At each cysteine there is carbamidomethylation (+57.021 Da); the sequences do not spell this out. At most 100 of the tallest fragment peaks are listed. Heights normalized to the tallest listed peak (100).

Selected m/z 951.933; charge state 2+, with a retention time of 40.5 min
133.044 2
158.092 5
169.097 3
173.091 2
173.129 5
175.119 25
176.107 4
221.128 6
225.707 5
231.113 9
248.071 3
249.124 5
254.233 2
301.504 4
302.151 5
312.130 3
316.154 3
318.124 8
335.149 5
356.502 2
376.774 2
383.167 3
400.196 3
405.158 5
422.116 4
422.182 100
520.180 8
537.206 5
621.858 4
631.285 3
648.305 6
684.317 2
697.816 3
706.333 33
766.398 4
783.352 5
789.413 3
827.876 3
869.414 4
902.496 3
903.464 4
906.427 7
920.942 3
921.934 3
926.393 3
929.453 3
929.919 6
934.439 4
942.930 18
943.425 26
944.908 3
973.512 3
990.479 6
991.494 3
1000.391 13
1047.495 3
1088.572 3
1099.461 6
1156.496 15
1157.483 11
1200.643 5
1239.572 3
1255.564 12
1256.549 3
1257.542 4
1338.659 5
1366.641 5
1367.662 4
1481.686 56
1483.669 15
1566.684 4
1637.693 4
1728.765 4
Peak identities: 175.119 is y1, 335.149 is y2, 422.182 is y3, 537.206 is y4, 783.352 is y6, 1000.391 is y8, 1099.461 is y9, 1156.496 is y10, 1255.564 is y11, 706.333 is y12^2, 827.876 is y15^2, 249.124 is b2, 648.305 is b6, 903.464 is b9, 1366.641 is b13, 1481.686 is b14, 1728.765 is b16, 158.092 is y1-NH3, 318.124 is y2-NH3, 405.158 is y3-NH3, 520.180 is y4-NH3, 697.816 is y12-NH3^2, 1566.684 is y14-NH3, 1637.693 is y15-NH3, 231.113 is b2-H2O, 302.151 is b3-H2O, 631.285 is b6-NH3, 221.128 is a2, 1338.659 is a13, 942.930 is precursor-H2O^2, 943.425 is precursor-NH3^2, 173.091 is internal-TA, 248.071 is internal-SC, 400.196 is internal-AGDR, 133.044 is Imm-C(cam)
Rank 1: FTAGDRVGVGCFVDSCR
Match confidence: 99%
Modifications: only the fixed ones | Chemical formula: C79H123N25O26S2 | Calculated mass: 1901.8513 Da | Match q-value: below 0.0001 | Residues whose order the peaks leave open: F1-T2, A3-D5, G10-C11, F12-V13

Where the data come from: Sample organism: Streptomyces peucetius subsp. caesius. The protease used was trypsin. Measured on Q Exactive HF (HCD).